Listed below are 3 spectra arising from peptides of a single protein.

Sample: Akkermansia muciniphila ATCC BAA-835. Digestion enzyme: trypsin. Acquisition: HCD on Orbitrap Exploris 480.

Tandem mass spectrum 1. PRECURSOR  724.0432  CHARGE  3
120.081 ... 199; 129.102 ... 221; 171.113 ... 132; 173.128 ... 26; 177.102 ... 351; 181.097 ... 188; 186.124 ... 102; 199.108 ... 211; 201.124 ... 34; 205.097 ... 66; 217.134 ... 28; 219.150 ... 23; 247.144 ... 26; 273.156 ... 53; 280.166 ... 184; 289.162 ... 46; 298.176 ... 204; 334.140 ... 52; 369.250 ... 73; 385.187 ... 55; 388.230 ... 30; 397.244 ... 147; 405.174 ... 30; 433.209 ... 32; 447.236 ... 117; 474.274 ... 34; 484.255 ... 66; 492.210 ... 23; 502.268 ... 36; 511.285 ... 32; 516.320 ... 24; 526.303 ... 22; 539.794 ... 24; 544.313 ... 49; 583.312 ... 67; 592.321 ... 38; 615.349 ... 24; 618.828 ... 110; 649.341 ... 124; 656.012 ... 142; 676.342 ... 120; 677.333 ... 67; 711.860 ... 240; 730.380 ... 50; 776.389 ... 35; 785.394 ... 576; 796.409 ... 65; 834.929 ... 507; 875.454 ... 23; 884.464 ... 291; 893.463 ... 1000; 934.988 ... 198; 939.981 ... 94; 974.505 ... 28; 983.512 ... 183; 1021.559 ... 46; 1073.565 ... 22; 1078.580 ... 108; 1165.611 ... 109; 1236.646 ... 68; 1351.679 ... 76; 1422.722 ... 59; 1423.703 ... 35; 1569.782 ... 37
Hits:
#1 GFPTVVFADASGKPFGGFVGGR (confidence 99%)
Peak annotations: imm. F at 120.08, int(PT-CO) at 171.11, int(TV-CO) at 173.13, a2 at 177.10, int(PT-H2O) at 181.10, int(GK) at 186.12, int(PT) at 199.11, int(TV) at 201.12, b2 at 205.10, int(VF-CO) at 219.15, int(VF) at 247.14, int(SGK) at 273.16, int(PTV-H2O) at 280.17, y3 at 289.16, int(PTV) at 298.18, int(FAD) at 334.14, b4-H2O at 385.19, y4 at 388.23, int(PTVV) at 397.24, int(FADA) at 405.17, int(VFAD) at 433.21, y9++ at 447.24, a5 at 474.27, b5-H2O at 484.26, b5 at 502.27, y10++ at 511.29, y11++ at 539.79, int(PTVVF) at 544.31, y12++ at 583.31, y6 at 592.32, int(PTVVFA) at 615.35, y13++ at 618.83, y7 at 649.34, y20+++ at 656.01, y14++ at 676.34, y15++ at 711.86, y16-H2O++ at 776.39, y16++ at 785.39, y8 at 796.41, y17++ at 834.93, y18-H2O++ at 875.45, y18++ at 884.46, y9 at 893.46, y19++ at 934.99, y20-H2O++ at 974.51, y20++ at 983.51, y10 at 1021.56, y11 at 1078.58, y12 at 1165.61, y13 at 1236.65, y14 at 1351.68, y15 at 1422.72, y16 at 1569.78

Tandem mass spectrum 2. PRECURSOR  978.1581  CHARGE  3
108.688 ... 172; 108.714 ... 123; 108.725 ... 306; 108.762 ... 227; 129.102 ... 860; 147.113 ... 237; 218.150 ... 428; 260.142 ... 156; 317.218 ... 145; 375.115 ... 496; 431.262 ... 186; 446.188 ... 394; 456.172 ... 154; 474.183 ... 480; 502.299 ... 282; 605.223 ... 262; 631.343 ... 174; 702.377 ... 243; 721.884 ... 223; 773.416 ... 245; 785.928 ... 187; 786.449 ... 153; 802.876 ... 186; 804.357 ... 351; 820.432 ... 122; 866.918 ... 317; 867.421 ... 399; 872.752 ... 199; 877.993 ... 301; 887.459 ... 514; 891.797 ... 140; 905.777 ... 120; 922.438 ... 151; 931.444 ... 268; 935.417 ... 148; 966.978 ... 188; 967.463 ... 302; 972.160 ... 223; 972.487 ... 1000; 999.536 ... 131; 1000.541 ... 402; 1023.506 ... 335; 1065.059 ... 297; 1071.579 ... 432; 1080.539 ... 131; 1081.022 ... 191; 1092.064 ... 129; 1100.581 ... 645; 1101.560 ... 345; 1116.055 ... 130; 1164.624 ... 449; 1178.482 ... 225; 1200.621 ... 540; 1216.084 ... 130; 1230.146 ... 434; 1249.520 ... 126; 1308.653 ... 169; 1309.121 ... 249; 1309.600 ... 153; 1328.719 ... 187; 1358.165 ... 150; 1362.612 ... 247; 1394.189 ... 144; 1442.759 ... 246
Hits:
#1 SGDDVMKAMQDALKNKEALNAAEANVAK (confidence 99%)
Peak annotations: y1-H2O at 129.10, y1 at 147.11, y2 at 218.15, int(MK) at 260.14, y3 at 317.22, b4 at 375.12, y4 at 431.26, a5 at 446.19, b5-H2O at 456.17, b5 at 474.18, y5 at 502.30, b6 at 605.22, y6 at 631.34, y7 at 702.38, y14++ at 721.88, y8 at 773.42, y15++ at 785.93, b15++ at 802.88, b8 at 804.36, b16++ at 866.92, b16++ isotope at 867.42, y17++ at 877.99, y9 at 887.46, y25+++ at 891.80, b17-H2O++ at 922.44, b17++ at 931.44, precursor-H2O+++ at 972.16, precursor-NH3+++ at 972.49, y19++ at 999.54, y10 at 1000.54, b19++ at 1023.51, y20++ at 1065.06, y11 at 1071.58, y21-NH3++ at 1092.06, y21++ at 1100.58, b21++ at 1116.06, y22++ at 1164.62, b11 at 1178.48, y12 at 1200.62, b23++ at 1216.08, y23++ at 1230.15, b12 at 1249.52, y13 at 1328.72, b26++ at 1358.17, b13 at 1362.61, y14 at 1442.76

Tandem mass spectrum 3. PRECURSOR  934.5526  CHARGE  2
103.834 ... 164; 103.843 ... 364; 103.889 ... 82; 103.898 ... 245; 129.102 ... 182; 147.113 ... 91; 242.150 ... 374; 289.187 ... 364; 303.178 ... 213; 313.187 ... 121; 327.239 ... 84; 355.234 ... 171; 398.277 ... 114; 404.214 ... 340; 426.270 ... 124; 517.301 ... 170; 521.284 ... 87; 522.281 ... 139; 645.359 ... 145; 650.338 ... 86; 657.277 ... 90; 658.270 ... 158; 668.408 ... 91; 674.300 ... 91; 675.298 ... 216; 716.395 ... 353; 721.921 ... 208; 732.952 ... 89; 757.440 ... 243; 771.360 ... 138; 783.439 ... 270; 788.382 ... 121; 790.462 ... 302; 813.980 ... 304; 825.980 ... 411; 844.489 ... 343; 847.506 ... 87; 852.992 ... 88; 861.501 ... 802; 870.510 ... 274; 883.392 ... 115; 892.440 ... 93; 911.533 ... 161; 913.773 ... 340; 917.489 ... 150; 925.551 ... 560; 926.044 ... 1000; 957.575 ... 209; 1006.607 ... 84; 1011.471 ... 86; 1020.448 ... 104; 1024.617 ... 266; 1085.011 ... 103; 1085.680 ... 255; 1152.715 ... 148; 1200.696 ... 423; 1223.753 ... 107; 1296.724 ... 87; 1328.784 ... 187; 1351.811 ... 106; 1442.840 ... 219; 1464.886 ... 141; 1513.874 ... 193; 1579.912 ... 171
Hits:
#1 AGILANKDKIKAQIDAAK (confidence 99%)
Peak annotations: y1-H2O at 129.10, y1 at 147.11, b3 at 242.15, y3 at 289.19, int(AQI) at 313.19, a4 at 327.24, b4 at 355.23, a5 at 398.28, y4 at 404.21, b5 at 426.27, y5 at 517.30, y6 at 645.36, b7 at 668.41, y7 at 716.40, y13++ at 721.92, b14++ at 732.95, y14++ at 757.44, b8 at 783.44, b15++ at 790.46, y15++ at 813.98, b16++ at 825.98, y8 at 844.49, b17-NH3++ at 852.99, b17++ at 861.50, b9 at 911.53, precursor-H2O++ at 925.55, precursor-NH3++ at 926.04, y9 at 957.58, b10-H2O at 1006.61, b10 at 1024.62, y10 at 1085.68, b11 at 1152.72, y11 at 1200.70, b12 at 1223.75, y12 at 1328.78, b13 at 1351.81, y13 at 1442.84, b14 at 1464.89, y14 at 1513.87, b15 at 1579.91

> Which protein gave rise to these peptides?
Thioredoxin domain (Amuc_0147, B2ULU7).

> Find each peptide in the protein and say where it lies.
GFPTVVFADASGKPFGGFVGGR (107-128), SGDDVMKAMQDALKNKEALNAAEANVAK (129-156), AGILANKDKIKAQIDAAK (299-316).

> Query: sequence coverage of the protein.
Out of 321 residues, 68; that is 21%.